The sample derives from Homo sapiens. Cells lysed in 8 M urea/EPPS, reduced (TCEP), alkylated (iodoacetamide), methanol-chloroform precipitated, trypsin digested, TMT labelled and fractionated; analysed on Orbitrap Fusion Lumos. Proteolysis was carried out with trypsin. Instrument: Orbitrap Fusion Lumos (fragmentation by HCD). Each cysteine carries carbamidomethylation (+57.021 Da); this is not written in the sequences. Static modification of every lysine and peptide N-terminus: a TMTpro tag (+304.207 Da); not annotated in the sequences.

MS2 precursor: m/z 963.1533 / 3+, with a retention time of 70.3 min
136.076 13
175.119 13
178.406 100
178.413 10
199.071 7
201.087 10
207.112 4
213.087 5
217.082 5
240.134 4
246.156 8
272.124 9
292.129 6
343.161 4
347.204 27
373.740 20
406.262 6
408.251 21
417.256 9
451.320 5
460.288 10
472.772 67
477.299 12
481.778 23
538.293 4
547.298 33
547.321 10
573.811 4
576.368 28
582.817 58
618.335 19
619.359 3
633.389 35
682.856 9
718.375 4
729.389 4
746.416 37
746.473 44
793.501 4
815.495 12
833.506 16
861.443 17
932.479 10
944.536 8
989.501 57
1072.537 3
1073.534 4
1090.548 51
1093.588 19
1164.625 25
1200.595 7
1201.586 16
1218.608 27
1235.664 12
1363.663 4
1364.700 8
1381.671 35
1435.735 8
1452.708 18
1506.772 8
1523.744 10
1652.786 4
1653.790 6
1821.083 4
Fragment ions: 136.076: immonium Y; 175.119: y1; 199.071: internal-SE-H2O; 201.087: internal-AE; 217.082: internal-SE; 246.156: y2; 272.124: internal-AAE; 292.129: internal-YQ; 343.161: internal-AAEA; 347.204: y3; 406.262: b1; 460.288: y4; 477.299: b2; 547.321: y5; 576.368: b3; 633.389: b4; 729.389: y7-NH3; 746.416: y7; 746.473: b5; 815.495: b6-H2O; 833.506: b6; 861.443: y8; 932.479: y9; 944.536: b7-H2O; 989.501: y10; 1072.537: y11-H2O; 1073.534: y11-H2O iso1; 1090.548: y11; 1093.588: b8; 1164.625: b9; 1200.595: y12-H2O; 1201.586: y12-NH3; 1218.608: y12; 1235.664: b10; 1363.663: y13-H2O; 1364.700: b11; 1381.671: y13; 1435.735: b12; 1452.708: y14; 1506.772: b13; 1523.744: y15; 1652.786: y16; 1653.790: y16 iso1
Proposed sequence: TAVGLSEMAAEAAYQTGADQASITAR [very strong, 99%]
Precursor error: +0.9 ppm | Matched intensity: 62% | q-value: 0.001 | Taxon: Homo sapiens | Measured neutral mass: 2886.438 Da | Cleavage: one end was not made by the enzyme